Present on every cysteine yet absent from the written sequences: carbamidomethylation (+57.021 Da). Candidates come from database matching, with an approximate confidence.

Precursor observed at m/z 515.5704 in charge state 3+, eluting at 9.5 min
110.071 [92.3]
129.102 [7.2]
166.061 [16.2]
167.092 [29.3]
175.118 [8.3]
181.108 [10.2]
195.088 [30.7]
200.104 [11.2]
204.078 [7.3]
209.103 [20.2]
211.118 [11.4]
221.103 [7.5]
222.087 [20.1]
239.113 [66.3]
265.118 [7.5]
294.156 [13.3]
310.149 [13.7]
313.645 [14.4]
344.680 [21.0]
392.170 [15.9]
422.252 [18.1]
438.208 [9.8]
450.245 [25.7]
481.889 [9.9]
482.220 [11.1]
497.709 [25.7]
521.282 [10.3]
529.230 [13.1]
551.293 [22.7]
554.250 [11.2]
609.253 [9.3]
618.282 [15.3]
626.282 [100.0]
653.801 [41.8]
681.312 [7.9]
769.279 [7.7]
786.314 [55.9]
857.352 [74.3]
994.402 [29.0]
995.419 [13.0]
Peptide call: THAGALHACPHCGR (99%)
Modifications: only the fixed ones
Formula: C62H97N25O18S2
Mass error: +0.6 ppm
Share of listed intensity explained: 79%
Neutral mass: 1543.689 Da
Stretches of unproven order: G4-A5, C12-G13
Annotation:
626.282,y5
110.071,immonium H
857.352,y7
239.113,b2
786.314,y6
653.801,y12^2
994.402,y8
497.709,y8^2
551.293,b6
344.680,b7^2
209.103,int HA
392.170,y3
618.282,y11^2
313.645,y5^2
310.149,b3
529.230,y4
211.118,a2
554.250,y9^2
200.104,int AGA
482.220,int LHAC
181.108,int HA-CO
481.889,y13^3
438.208,b5
609.253,y5-NH3
175.118,y1
769.279,y6-NH3
221.103,b2-H2O
265.118,y4^2

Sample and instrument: Experimental condition: run type: standard. Fragmentation technique: HCD. Material: synthetic peptides.